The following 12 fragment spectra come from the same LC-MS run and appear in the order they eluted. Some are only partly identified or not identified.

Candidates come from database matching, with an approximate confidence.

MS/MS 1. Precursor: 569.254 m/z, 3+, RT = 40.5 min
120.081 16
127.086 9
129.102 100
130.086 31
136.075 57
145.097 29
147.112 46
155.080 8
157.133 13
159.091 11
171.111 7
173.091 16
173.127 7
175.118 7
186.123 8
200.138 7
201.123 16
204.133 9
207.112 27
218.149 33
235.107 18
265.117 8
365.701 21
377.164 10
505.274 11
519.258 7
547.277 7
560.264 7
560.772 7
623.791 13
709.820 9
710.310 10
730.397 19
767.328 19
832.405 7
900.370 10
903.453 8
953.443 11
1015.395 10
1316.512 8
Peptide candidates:
* ATN[+0.9840]GDNRLGGDDWDAK (high)
Matched intensity: 51%
Cleavages seen: 6 of 15
Order not fixed by the main ion series: A1-T2, G4-D5, N6-D12, W13-D14
Labelled peaks: [(147.112, "y1"), (218.149, "y2"), (519.258, "y4"), (623.791, "y11++"), (709.820, "y13++"), (767.328, "y14++"), (173.091, "b2"), (129.102, "y1-H2O"), (130.086, "y1-NH3"), (200.138, "y2-H2O"), (201.123, "y2-NH3"), (155.080, "b2-H2O"), (145.097, "a2"), (159.091, "imm W")]

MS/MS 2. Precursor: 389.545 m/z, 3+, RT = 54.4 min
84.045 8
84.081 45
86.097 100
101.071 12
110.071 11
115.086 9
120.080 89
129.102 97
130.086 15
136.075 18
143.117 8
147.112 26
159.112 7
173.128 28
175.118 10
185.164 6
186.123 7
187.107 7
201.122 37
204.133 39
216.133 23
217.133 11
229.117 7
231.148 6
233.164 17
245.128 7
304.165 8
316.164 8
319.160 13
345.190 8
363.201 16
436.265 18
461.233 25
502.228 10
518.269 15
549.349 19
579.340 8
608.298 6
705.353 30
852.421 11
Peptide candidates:
* VSKFPFAAN[+0.9840]GK (very high)
Matched intensity: 54%
Cleavages seen: 8 of 10
Order not fixed by the main ion series: V1-S2
Labelled peaks: [(147.112, "y1"), (204.133, "y2"), (319.160, "y3"), (461.233, "y5"), (608.298, "y6"), (705.353, "y7"), (852.421, "y8"), (187.107, "b2"), (129.102, "y1-H2O"), (130.086, "y1-NH3"), (186.123, "y2-H2O"), (159.112, "a2"), (316.164, "int. PFA"), (345.190, "int. SKF-H2O"), (363.201, "int. SKF"), (502.228, "int. PFAAN[+0.9840]"), (84.081, "imm K-NH3"), (120.080, "imm F")]

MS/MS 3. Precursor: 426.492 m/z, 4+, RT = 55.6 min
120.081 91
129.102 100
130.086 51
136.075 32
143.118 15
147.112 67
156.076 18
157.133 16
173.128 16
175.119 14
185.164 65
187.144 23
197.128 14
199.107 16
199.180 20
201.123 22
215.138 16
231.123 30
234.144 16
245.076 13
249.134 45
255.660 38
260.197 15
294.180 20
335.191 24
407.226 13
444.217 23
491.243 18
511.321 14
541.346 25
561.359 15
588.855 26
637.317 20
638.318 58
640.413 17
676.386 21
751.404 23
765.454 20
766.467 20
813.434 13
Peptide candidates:
* KHPEATIIHN[+0.9840]LITSK (high)
Matched intensity: 31%
Cleavages seen: 6 of 14
Order not fixed by the main ion series: K1-I8
Labelled peaks: [(147.112, "y1"), (234.144, "y2"), (335.191, "y3"), (561.359, "y5"), (676.386, "y6"), (407.226, "y7++"), (129.102, "y1-H2O"), (130.086, "y1-NH3"), (249.134, "b2-NH3")]

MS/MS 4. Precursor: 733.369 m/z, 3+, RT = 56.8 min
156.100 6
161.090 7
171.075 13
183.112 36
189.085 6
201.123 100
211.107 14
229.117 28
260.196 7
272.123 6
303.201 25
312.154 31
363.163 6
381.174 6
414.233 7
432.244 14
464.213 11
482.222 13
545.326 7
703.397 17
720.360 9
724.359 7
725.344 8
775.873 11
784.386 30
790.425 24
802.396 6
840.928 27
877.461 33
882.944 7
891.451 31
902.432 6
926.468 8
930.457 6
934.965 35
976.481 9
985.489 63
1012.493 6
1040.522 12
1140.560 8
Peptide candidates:
* EVTSTIQRDQYSSGTIQ[+0.9840]GVK (very high)
Matched intensity: 81%
Cleavages seen: 13 of 19
Order not fixed by the main ion series: E1-V2, R8-Q10, G14-T15, G18-K20
Labelled peaks: [(303.201, "y3"), (432.244, "y4"), (545.326, "y5"), (703.397, "y7"), (790.425, "y8"), (877.461, "y9"), (1040.522, "y10"), (720.360, "y13++"), (784.386, "y14++"), (840.928, "y15++"), (891.451, "y16++"), (934.965, "y17++"), (985.489, "y18++"), (229.117, "b2"), (414.233, "y4-H2O"), (775.873, "y14-NH3++"), (882.944, "y16-NH3++"), (976.481, "y18-H2O++"), (211.107, "b2-H2O"), (312.154, "b3-H2O"), (1012.493, "b9-H2O"), (1140.560, "b10-H2O"), (201.123, "a2"), (161.090, "int. TS-CO"), (171.075, "int. TS-H2O"), (189.085, "int. TS")]

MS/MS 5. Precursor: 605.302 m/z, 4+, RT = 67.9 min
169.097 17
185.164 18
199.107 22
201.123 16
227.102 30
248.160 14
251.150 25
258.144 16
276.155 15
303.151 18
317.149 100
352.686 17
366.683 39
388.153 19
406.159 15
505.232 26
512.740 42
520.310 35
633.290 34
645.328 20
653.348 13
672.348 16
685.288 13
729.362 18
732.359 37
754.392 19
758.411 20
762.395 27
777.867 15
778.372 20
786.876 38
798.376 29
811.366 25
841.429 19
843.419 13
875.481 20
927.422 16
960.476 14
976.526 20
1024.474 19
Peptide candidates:
* HMHVQVIDDTAGHTLAAASSVEK selected as M+1 (high)
Matched intensity: 50%
Cleavages seen: 9 of 22
Order not fixed by the main ion series: H1-V4, D9-H13, A16-V21, E22-K23
Labelled peaks: [(276.155, "y2"), (762.395, "y8"), (875.481, "y9"), (976.526, "y10"), (729.362, "y15++"), (786.876, "y16++"), (843.419, "y17++"), (505.232, "b4"), (633.290, "b5"), (317.149, "b5++"), (732.359, "b6"), (366.683, "b6++"), (960.476, "b8"), (258.144, "y2-H2O"), (777.867, "y16-H2O++"), (388.153, "b3-H2O"), (778.372, "y16-H2O++ isotope")]

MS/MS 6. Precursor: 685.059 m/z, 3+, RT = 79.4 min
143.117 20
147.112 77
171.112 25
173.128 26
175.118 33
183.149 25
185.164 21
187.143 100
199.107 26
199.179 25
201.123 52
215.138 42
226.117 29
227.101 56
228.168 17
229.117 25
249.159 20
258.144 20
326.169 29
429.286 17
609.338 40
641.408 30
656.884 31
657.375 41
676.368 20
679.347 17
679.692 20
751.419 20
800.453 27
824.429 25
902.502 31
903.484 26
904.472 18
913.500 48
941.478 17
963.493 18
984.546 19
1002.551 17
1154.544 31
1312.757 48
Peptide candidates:
* KVPQVSTPTLVEVSRN[+0.9840]LGK (very low)
* KVPQ[+0.9840]VSTPTLVEVSRNLGK (very low)
Labelled peaks, assuming the first: [(147.112, "y1"), (903.484, "y8"), (1002.551, "y9"), (657.375, "y12++"), (913.500, "y17++"), (609.338, "y17+++"), (228.168, "b2"), (984.546, "y9-H2O")]

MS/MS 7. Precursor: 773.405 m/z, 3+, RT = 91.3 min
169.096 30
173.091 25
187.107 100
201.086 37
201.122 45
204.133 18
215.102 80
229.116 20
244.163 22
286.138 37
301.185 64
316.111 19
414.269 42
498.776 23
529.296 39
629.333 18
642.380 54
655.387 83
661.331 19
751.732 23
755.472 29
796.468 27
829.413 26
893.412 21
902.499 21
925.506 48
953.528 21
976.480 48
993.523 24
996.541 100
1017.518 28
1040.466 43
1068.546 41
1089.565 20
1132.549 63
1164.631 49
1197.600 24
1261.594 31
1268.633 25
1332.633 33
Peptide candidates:
* VQLRALDEAPAIFQEM[+15.9949]REGK selected as M+1 (high)
Matched intensity: 37%
Cleavages seen: 6 of 19
Order not fixed by the main ion series: V1-D7, P10-A11, I12-F13, Q14-E18, G19-K20
Labelled peaks: [(204.133, "y2"), (893.412, "y7"), (661.331, "y11++"), (796.468, "b7"), (925.506, "b8"), (996.541, "b9"), (498.776, "b9++"), (1164.631, "b11"), (187.107, "y2-NH3"), (829.413, "y7-CH4SO"), (976.480, "y8-CH4SO"), (1089.565, "y9-CH4SO"), (629.333, "y11-CH4SO++"), (751.732, "precursor-CH4SO+++"), (316.111, "int. DEA")]

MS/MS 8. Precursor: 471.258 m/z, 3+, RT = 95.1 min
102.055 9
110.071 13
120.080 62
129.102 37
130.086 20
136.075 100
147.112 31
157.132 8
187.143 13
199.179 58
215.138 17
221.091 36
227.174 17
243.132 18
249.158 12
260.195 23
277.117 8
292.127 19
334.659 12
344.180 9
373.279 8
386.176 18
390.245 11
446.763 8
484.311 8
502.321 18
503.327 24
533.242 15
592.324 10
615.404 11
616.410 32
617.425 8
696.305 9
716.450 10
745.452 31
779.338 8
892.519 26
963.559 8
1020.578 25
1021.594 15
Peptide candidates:
* N[+0.9840]NRFYTIEILK (low)
* NN[+0.9840]RFYTIEILK (very low)
Labelled peaks, assuming the first: [(147.112, "y1"), (260.195, "y2"), (373.279, "y3"), (187.143, "y3++"), (502.321, "y4"), (615.404, "y5"), (716.450, "y6"), (386.176, "b3"), (533.242, "b4"), (696.305, "b5"), (129.102, "y1-H2O"), (130.086, "y1-NH3"), (484.311, "y4-H2O"), (779.338, "b6-H2O"), (199.179, "int. IL-CO"), (215.138, "int. TI"), (227.174, "int. IL"), (243.132, "int. IE"), (344.180, "int. TIE"), (102.055, "imm E"), (120.080, "imm F"), (136.075, "imm Y")]

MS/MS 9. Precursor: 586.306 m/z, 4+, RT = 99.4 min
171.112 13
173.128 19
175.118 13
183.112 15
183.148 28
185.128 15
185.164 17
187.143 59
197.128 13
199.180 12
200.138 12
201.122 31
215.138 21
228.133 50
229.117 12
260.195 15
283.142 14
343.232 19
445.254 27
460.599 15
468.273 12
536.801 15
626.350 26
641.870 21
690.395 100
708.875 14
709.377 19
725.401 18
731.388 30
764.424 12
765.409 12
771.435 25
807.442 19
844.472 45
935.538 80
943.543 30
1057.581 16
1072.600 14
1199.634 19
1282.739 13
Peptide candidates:
* MGFDTVYFPPIHPIGEVHRK selected as M+2 (high)
Matched intensity: 33%
Cleavages seen: 5 of 19
Order not fixed by the main ion series: M1-F8, P10-I11, P13-I14, G15-K20
Labelled peaks: [(725.401, "y6"), (935.538, "y8"), (468.273, "y8++"), (1072.600, "y9"), (536.801, "y9++"), (1282.739, "y11"), (641.870, "y11++"), (690.395, "y12++"), (460.599, "y12+++"), (445.254, "int. PPIH")]

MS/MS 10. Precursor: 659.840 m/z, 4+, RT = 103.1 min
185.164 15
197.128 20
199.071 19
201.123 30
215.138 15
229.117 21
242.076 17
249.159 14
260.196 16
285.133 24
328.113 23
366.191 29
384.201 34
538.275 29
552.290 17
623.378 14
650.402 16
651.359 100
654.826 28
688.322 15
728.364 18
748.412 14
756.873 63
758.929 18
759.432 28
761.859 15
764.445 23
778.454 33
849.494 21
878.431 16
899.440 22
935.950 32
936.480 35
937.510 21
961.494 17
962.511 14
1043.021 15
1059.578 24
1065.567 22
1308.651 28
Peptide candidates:
* HFVPGLIDGSVGFGGEESAGASFLRK selected as M+2 (very high)
Matched intensity: 64%
Cleavages seen: 14 of 25
Order not fixed by the main ion series: H1-F2, P4-G5, S10-V11, G14-E16, E17-S18, G20-A21, S22-K26
Labelled peaks: [(650.402, "y5"), (778.454, "y7"), (849.494, "y8"), (1065.567, "y10"), (1308.651, "y13"), (654.826, "y13++"), (728.364, "y14++"), (756.873, "y15++"), (878.431, "y18++"), (935.950, "y19++"), (285.133, "b2"), (384.201, "b3"), (538.275, "b5"), (651.359, "b6"), (764.445, "b7"), (936.480, "b9"), (366.191, "b3-H2O"), (197.128, "int. VP"), (201.123, "int. ID-CO"), (229.117, "int. ID")]

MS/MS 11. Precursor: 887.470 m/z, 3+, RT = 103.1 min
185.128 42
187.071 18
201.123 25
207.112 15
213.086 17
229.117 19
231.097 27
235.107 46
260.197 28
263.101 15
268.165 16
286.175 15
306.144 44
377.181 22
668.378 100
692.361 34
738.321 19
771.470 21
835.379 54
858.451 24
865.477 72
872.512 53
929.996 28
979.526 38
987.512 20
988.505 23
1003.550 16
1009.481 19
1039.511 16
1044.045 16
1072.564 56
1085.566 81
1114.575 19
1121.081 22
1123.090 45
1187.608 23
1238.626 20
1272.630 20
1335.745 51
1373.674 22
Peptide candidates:
* IATETGEVEPAFSRLADTPAETILK selected as M+1 (high)
Matched intensity: 41%
Cleavages seen: 10 of 24
Order not fixed by the main ion series: I1-A2, P10-D17, T18-I23, L24-K25
Labelled peaks: [(260.197, "y2"), (872.512, "y8"), (865.477, "y16++"), (929.996, "y17++"), (979.526, "y18++"), (1044.045, "y19++"), (1072.564, "y20++"), (1123.090, "y21++"), (1187.608, "y22++"), (185.128, "b2"), (286.175, "b3"), (1114.575, "y21-NH3++"), (268.165, "b3-H2O"), (1009.481, "b10-H2O"), (306.144, "int. AFS")]

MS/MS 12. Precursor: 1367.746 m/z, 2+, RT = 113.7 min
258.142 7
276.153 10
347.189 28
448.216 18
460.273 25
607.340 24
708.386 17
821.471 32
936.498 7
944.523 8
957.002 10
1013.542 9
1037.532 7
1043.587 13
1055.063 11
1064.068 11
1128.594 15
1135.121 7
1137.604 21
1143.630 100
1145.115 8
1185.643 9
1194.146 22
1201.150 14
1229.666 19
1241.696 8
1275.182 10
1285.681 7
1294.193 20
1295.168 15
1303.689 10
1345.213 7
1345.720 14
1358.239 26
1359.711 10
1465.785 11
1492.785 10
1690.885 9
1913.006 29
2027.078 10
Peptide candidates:
* GKFDGLAVRVPTPTGSLTDLTFIAEK selected as M+1 (very high)
Matched intensity: 86%
Cleavages seen: 14 of 25
Order not fixed by the main ion series: G1-F3, G5-R9, P11-T12, P13-L17
Labelled peaks: [(276.153, "y2"), (347.189, "y3"), (460.273, "y4"), (607.340, "y5"), (708.386, "y6"), (821.471, "y7"), (936.498, "y8"), (1037.532, "y9"), (1492.785, "y14"), (1690.885, "y16"), (1143.630, "y22++"), (1201.150, "y23++"), (448.216, "b4"), (944.523, "b9"), (1043.587, "b10"), (1241.696, "b12"), (1913.006, "b19"), (957.002, "b19++"), (1013.542, "b20++"), (1064.068, "b21++"), (1137.604, "b22++"), (1194.146, "b23++"), (1229.666, "b24++"), (1294.193, "b25++"), (258.142, "y2-H2O"), (1135.121, "y22-NH3++"), (1055.063, "b21-H2O++"), (1128.594, "b22-H2O++"), (1185.643, "b23-NH3++"), (1285.681, "b25-NH3++"), (1358.239, "precursor-H2O++")]

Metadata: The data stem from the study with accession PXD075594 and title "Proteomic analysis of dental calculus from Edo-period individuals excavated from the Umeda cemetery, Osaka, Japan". The proteins were cleaved with trypsin. Instrument: Q Exactive Plus; fragmentation: HCD.